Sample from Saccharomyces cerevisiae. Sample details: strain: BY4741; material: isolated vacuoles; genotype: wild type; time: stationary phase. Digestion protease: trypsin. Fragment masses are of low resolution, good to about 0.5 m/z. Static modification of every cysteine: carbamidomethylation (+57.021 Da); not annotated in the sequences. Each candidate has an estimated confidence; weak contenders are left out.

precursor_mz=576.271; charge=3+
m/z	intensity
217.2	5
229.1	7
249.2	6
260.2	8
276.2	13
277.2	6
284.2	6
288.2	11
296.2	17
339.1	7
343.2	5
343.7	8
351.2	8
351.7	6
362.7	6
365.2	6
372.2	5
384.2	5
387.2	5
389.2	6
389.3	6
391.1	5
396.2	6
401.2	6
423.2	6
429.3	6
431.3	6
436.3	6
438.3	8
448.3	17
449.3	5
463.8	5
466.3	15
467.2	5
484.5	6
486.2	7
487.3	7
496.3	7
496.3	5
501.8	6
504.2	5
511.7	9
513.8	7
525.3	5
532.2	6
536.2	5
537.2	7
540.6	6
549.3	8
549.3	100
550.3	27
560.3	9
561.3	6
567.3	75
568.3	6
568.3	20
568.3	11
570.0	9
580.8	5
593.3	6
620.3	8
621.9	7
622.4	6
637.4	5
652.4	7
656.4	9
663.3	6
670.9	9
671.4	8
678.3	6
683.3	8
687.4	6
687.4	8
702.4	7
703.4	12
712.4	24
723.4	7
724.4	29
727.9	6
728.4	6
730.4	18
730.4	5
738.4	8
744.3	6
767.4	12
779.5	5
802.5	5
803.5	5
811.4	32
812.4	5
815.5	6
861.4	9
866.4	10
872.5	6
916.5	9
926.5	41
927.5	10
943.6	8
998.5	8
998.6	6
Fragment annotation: 448.3 [y4] | 724.4 [y6] | 811.4 [y7] | 926.5 [y8] | 463.8 [y8^2] | 580.8 [y10^2] | 296.2 [b3] | 466.3 [b5] | 567.3 [b6] | 730.4 [b7] | 916.5 [b9] | 560.3 [y5-NH3] | 549.3 [b6-H2O] | 712.4 [b7-H2O] | 449.3 [y4+i] | 467.2 [b5+i] | 550.3 [b6-H2O+i] | 568.3 [b6+i] | 812.4 [y7+i] | 927.5 [y8+i]
First choice: AHSVATYADSFEGFPK - 0.99
Mods: none; Molecular formula: C79H111N19O25; Bond coverage: 8 of 15; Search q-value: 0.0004; Precursor neutral mass: 1725.791 Da; Termini: one end was not made by the enzyme